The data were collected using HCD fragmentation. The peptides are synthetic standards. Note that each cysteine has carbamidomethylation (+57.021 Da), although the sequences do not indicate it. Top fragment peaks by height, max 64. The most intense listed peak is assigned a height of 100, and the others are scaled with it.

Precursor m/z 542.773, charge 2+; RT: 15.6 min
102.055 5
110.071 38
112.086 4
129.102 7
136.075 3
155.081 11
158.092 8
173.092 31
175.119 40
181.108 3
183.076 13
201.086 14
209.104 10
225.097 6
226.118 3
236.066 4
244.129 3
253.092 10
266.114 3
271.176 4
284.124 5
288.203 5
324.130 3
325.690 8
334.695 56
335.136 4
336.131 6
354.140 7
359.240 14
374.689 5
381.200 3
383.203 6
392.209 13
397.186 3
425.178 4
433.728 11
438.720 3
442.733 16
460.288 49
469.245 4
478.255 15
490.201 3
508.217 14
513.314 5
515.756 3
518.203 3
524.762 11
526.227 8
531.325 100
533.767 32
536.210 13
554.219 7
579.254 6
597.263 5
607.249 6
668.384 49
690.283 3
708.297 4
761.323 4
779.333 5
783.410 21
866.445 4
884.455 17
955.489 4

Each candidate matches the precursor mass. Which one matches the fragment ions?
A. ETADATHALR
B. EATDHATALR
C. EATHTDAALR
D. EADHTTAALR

It is B, EATDHATALR.

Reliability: confident
Ions assigned:
175.119: y1
288.203: y2
359.240: y3
460.288: y4
531.325: y5
668.384: y6
334.695: y6++
783.410: y7
392.209: y7++
884.455: y8
442.733: y8++
955.489: y9
478.255: y9++
201.086: b2
554.219: b5
158.092: y1-NH3
271.176: y2-NH3
513.314: y5-H2O
325.690: y6-H2O++
383.203: y7-H2O++
866.445: y8-H2O
433.728: y8-H2O++
469.245: y9-H2O++
183.076: b2-H2O
284.124: b3-H2O
536.210: b5-H2O
607.249: b6-H2O
708.297: b7-H2O
779.333: b8-H2O
102.055: a1
173.092: a2
526.227: a5
533.767: p-H2O++
181.108: internal HA-CO
209.104: internal HA
225.097: internal DH-CO
226.118: internal ATA-H2O
244.129: internal ATA
253.092: internal DH
324.130: internal DHA
336.131: internal TDH-H2O
354.140: internal TDH
425.178: internal ATDH
110.071: immonium H
112.086: immonium R-NH3